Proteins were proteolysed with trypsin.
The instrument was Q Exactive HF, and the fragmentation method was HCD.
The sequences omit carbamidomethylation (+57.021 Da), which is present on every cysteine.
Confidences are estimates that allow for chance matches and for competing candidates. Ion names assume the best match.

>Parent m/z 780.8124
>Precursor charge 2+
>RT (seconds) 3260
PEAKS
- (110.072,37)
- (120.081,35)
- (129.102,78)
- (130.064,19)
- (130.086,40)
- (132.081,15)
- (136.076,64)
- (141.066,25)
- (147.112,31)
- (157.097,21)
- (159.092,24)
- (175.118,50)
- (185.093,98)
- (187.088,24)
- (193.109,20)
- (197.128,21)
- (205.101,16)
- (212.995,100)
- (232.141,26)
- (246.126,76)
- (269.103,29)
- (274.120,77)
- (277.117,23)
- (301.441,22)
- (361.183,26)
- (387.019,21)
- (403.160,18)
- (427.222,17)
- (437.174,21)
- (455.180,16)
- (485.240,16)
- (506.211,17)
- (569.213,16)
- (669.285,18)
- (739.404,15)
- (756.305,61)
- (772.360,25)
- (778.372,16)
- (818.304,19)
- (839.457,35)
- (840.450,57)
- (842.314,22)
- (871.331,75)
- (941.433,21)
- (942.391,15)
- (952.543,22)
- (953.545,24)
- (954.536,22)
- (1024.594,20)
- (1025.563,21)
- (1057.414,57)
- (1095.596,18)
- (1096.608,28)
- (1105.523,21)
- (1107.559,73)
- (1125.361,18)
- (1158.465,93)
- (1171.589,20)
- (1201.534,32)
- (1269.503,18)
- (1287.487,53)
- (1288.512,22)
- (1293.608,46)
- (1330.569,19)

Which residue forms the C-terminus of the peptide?
R, arginine.

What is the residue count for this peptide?
12 residues long.

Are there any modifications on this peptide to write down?
Modifications to report: none.

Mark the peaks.
175.118 → y1 +R
232.141 → y2 +G
506.211 → y4 +CN
669.285 → y5 +Y
756.305 → y6 +S
871.331 → y7 +D
1057.414 → y8 +W
1158.465 → y9 +T
1287.487 → y10 +E
274.120 → b2 +SW
403.160 → b3 +E
1269.503 → y10-H2O
246.126 → a2
136.076 → imm. Y
159.092 → imm. W

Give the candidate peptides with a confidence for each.
SWETWDSYCNGR
ID confidence: 99%
Other possibilities: none

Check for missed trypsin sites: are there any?
None were missed.

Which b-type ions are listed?
b2 and b3.

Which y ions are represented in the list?
y1, y2, y4, y5, y6, y7, y8, y9 and y10.